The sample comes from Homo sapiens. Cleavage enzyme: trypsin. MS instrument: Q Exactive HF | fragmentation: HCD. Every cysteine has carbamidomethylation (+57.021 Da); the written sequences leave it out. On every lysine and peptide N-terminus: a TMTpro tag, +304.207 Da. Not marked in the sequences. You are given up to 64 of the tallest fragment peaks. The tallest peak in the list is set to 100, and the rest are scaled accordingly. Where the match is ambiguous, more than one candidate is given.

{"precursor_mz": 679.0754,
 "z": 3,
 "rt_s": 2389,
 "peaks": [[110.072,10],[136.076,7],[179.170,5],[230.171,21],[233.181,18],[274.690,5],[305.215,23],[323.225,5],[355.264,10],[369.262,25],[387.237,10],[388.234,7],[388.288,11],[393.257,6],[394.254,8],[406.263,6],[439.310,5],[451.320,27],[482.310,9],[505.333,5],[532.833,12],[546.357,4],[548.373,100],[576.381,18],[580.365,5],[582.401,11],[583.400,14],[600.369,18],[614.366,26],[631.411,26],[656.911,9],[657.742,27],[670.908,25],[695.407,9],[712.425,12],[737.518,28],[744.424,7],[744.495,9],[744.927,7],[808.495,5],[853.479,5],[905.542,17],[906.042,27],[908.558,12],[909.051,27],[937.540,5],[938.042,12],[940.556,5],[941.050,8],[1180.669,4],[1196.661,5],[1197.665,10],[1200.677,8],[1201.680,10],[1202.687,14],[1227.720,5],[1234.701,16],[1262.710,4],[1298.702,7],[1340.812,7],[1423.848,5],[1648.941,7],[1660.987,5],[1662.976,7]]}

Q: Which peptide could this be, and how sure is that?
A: KPETYLM[+15.9949]PK [almost certain, 99%]

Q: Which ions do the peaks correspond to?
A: y_1+ = 451.320, y_2+ = 548.373, y_2++ = 274.690, y_3+ = 695.407, y_4+ = 808.495, y_8+ = 1298.702, b_1+ = 737.518, b_1++ = 369.262, b_3++ = 482.310, b_4++ = 532.833, b_5+ = 1227.720, b_5++ = 614.366, b_6+ = 1340.812, b_6++ = 670.908, b_7++ = 744.424, y_3-CH4SO+ = 631.411, y_4-CH4SO+ = 744.495, y_8-CH4SO+ = 1234.701, b_7-CH4SO+ = 1423.848, precursor-CH4SO+++ = 657.742, immonium Y = 136.076, whole tag = 305.215, b_7++ iso1 = 744.927

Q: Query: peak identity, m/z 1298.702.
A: At m/z 1298.702: y_8+, corresponding to the last 8 residues (PETYLMPK), charge 1+.